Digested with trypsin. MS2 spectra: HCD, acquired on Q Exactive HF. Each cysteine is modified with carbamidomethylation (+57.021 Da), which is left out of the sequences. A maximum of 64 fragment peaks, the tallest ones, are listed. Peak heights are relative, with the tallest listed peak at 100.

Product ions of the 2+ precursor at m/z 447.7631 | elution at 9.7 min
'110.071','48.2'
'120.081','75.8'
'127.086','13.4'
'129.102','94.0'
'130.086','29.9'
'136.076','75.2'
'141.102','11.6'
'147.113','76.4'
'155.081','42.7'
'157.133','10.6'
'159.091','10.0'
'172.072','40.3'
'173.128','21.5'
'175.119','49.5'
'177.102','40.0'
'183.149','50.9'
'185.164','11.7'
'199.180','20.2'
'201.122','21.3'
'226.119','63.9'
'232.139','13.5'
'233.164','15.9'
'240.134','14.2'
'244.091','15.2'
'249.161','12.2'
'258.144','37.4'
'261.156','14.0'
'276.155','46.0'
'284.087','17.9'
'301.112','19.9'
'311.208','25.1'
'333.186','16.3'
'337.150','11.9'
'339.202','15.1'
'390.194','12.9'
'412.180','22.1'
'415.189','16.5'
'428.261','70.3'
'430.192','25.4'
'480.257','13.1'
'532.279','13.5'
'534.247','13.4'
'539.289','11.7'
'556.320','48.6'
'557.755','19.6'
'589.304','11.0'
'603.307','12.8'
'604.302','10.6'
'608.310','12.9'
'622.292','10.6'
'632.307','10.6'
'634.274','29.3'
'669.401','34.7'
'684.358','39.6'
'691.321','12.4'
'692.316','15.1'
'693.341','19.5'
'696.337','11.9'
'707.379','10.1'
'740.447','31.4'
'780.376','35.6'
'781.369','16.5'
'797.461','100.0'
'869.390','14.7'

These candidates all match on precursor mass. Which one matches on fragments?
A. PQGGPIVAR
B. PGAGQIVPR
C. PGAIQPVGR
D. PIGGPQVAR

Answer C: PGAIQPVGR. Matches (b and y ions) = 4 for A, 6 for B, 10 for C and 2 for D.

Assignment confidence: 0.99
Fragment assignments: 175.119 = y1; 232.139 = y2; 428.261 = y4; 556.320 = y5; 669.401 = y6; 740.447 = y7; 797.461 = y8; 155.081 = b2; 226.119 = b3; 339.202 = b4; 539.289 = y5-NH3; 127.086 = a2; 311.208 = a4